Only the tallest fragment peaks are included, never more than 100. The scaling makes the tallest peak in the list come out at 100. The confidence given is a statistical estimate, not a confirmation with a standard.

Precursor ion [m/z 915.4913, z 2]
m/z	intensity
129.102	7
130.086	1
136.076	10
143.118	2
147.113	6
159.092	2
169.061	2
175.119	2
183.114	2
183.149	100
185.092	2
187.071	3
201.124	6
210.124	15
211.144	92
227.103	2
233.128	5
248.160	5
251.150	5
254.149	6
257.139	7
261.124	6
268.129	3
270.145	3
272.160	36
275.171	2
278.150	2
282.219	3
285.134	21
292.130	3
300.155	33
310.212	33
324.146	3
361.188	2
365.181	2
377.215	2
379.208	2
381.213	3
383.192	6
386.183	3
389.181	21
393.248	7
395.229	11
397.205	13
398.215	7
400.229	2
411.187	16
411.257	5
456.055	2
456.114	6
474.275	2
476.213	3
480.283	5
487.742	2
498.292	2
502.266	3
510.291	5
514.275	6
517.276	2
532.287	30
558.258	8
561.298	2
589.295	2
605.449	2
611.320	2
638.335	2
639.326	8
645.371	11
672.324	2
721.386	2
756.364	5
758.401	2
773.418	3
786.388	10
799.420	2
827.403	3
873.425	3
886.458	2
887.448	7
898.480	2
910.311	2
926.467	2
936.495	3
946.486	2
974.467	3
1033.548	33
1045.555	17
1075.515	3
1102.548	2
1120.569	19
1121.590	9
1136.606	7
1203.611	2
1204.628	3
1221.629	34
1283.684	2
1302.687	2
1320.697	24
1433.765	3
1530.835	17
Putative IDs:
1. [+42.0106]-SGIPIVTSPYQIHFTK - 0.99
Modifications: acetylation on the N-terminus
Theoretical neutral mass: 1828.9723 Da
Backbone bonds with an ion: 13 of 15
Species: Homo sapiens
Order taken from the database: S1-G2, Y10-Q11
Marked peaks:
- 147.113: y1
- 248.160: y2
- 395.229: y3
- 532.287: y4
- 645.371: y5
- 936.495: y7
- 1033.548: y8
- 517.276: y8++
- 1120.569: y9
- 1221.629: y10
- 611.320: y10++
- 1320.697: y11
- 1433.765: y12
- 1530.835: y13
- 187.071: b2
- 300.155: b3
- 397.205: b4
- 510.291: b5
- 129.102: y1-H2O
- 130.086: y1-NH3
- 377.215: y3-H2O
- 514.275: y4-H2O
- 1203.611: y10-H2O
- 1302.687: y11-H2O
- 169.061: b2-H2O
- 272.160: a3
- 310.212: int PIV
- 379.208: int QIH
- 386.183: int HFT
- 389.181: int PYQ
- 398.215: int IHF
- 411.257: int PIVT
- 476.213: int SPYQ
- 498.292: int PIVTS
- 502.266: int PYQI
- 639.326: int PYQIH
- 786.388: int PYQIHF
- 136.076: Imm-Y

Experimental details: The origin of the sample is Homo sapiens. Conditions of this sample: health: Merkel cell carcinoma; material: extracellular vesicles (exosomes) from cell culture; strain: MKL2. Cleavage enzyme: trypsin. Spectra were acquired by HCD fragmentation.